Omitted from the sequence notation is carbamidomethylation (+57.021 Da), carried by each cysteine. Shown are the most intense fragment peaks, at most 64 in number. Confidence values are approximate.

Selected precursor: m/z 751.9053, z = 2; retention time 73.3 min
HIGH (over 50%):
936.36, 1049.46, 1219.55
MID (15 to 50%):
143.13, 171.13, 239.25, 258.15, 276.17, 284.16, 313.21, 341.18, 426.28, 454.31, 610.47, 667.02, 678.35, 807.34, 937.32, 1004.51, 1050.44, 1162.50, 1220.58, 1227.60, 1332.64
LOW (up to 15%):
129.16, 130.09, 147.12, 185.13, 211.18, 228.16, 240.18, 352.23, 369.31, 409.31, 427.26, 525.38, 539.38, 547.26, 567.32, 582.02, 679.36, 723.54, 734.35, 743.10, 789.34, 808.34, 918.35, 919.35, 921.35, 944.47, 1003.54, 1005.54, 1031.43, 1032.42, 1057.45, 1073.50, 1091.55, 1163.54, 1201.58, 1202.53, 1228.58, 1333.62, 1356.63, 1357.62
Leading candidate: GLLGLLEEMRDEK
Confidence: strong
Modified residues: none; Elemental formula: C64H111N17O22S; Calculated mass: 1501.7810 Da; Error: +10.0 ppm; Explained intensity: 85%; Bonds covered: 10 of 12; Precursor neutral mass: 1501.796 Da; Cleavage: one end was not made by the enzyme
What each peak is: 147.12 y(1); 276.17 y(2); 547.26 y(4); 807.34 y(6); 936.36 y(7); 1049.46 y(8); 525.38 y(8)^2; 1162.50 y(9); 582.02 y(9)^2; 1219.55 y(10); 610.47 y(10)^2; 1332.64 y(11); 667.02 y(11)^2; 723.54 y(12)^2; 171.13 b(2); 284.16 b(3); 341.18 b(4); 454.31 b(5); 567.32 b(6); 1227.60 b(11); 1356.63 b(12); 129.16 y(1)-H2O; 258.15 y(2)-H2O; 789.34 y(6)-H2O; 918.35 y(7)-H2O; 1031.43 y(8)-H2O; 1032.42 y(8)-NH3; 1201.58 y(10)-H2O; 1202.53 y(10)-NH3; 143.13 a(2); 313.21 a(4); 426.28 a(5); 539.38 a(6); 678.35 y(5) or b(7)-H2O; 743.10 precursor-H2O^2; 808.34 y(6) M+1; 937.32 y(7) M+1; 1050.44 y(8) M+1; 1163.54 y(9) M+1; 1220.58 y(10) M+1; 1228.58 b(11) M+1; 1333.62 y(11) M+1; 1357.62 b(12) M+1

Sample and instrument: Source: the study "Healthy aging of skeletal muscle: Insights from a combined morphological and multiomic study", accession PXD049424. Organism(s): Homo sapiens. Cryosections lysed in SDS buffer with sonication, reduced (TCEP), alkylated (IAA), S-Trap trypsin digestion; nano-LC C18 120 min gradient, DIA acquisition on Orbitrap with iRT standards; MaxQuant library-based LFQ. Sample details: material: skeletal muscle biopsy; clinical group: healthy (no neuromuscular disorder); extract: whole tissue protein lysate, tryptic digest. The proteins underwent trypsin digestion. Mass spectrometer: Orbitrap Fusion Lumos. Fragmentation method: HCD. Expect fragment mass errors of up to 0.5 m/z.